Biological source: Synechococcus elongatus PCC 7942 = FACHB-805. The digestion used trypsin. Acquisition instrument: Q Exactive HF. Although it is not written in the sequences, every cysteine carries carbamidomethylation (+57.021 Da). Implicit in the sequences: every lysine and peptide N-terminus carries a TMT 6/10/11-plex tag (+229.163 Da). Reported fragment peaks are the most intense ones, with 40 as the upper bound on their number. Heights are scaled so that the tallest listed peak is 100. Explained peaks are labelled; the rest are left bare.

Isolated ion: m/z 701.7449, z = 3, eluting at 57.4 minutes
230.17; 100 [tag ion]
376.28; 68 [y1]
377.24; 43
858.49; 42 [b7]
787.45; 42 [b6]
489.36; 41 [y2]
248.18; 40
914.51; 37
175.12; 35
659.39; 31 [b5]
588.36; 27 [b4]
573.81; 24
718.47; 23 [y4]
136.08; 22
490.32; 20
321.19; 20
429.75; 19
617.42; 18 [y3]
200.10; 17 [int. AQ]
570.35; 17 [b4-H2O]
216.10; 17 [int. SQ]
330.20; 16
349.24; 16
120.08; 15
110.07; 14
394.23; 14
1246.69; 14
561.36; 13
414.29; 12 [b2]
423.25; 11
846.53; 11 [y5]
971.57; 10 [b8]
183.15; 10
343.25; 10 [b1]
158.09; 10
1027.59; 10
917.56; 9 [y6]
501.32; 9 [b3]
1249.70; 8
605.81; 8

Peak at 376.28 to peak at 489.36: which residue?
A residue mass of 113.08, that of leucine or isoleucine (L/I), matches the observed gap of 113.08.

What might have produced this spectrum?
LASSAQALSQAQTQLK
P(correct): 99%

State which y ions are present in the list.
y1, y2, y3, y4, y5 and y6.